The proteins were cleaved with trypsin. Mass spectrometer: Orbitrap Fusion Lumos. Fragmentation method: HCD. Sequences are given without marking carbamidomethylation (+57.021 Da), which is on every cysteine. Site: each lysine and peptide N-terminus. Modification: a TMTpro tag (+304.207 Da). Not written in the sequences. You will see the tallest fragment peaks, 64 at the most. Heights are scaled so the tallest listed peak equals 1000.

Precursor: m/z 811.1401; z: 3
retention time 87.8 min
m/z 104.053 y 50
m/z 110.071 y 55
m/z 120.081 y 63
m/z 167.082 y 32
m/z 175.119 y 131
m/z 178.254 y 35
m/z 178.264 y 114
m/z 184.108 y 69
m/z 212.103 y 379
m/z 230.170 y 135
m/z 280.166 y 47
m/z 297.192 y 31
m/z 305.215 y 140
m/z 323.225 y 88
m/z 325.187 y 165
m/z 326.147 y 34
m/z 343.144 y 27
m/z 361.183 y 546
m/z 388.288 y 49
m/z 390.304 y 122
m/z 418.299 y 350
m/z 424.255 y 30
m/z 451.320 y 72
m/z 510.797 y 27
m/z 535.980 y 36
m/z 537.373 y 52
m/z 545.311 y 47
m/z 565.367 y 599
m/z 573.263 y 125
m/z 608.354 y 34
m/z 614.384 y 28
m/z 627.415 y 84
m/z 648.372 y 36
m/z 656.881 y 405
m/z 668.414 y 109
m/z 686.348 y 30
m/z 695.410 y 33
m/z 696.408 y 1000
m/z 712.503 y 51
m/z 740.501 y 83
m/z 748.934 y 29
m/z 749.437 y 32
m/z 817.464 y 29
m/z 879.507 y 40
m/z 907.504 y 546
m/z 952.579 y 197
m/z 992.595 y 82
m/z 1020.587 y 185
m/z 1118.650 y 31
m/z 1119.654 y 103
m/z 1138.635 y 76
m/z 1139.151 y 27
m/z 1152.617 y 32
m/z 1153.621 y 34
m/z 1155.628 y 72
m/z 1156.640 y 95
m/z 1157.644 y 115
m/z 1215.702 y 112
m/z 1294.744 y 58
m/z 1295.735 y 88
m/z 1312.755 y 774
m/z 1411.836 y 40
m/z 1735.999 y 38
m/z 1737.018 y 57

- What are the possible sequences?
  LFMPNLVPPKIPDGER, 99%

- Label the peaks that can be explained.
  104.05,Imm-M
120.08,Imm-F
175.12,y1+
184.11,internal-PN-CO
212.10,internal-PN
305.22,tag ion
325.19,internal-PNL
343.14,internal-MPN
361.18,y3+
390.30,a1+
418.30,b1+
424.26,internal-PNLV
537.37,a2+
565.37,b2+
573.26,y5+
608.35,y8++
627.42,internal-PPK
648.37,y9-NH3++
656.88,y9++
668.41,a3+
686.35,y6+
696.41,b3+
740.50,internal-PPKI
879.51,a5+
907.50,b5+
952.58,internal-PPKIPD
992.60,a6+
1020.59,b6+
1118.65,y7+
1119.65,b7+
1215.70,y8+
1294.74,y9-H2O+
1312.76,y9+
1411.84,y10+
1736.00,y13+

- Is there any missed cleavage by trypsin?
  1 left uncut: after K10.